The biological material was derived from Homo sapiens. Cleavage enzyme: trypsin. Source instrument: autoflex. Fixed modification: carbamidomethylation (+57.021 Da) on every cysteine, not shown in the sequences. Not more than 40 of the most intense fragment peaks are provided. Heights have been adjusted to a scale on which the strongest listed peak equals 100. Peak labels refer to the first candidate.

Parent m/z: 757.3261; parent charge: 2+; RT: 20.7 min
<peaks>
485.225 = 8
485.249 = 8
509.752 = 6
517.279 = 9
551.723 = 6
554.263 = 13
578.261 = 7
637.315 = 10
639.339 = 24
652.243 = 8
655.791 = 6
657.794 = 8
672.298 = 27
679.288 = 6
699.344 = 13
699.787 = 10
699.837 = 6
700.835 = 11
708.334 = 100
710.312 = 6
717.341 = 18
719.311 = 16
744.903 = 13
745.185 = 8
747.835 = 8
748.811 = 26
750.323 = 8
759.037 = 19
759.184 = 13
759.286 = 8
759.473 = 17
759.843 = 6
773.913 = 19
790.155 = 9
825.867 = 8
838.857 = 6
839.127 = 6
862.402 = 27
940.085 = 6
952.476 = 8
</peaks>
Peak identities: 862.402 y8, 679.288 y13^2+, 485.249 b5, 652.243 b6, 554.263 b6-H3PO4, 708.334 p-H3PO4^2+, 748.811 p-NH3^2+
Assignment: RAGAES[+79.9663]PTMSVDGR
ID confidence: 0.60
Alternatives: none
Observed mass: 1512.638 Da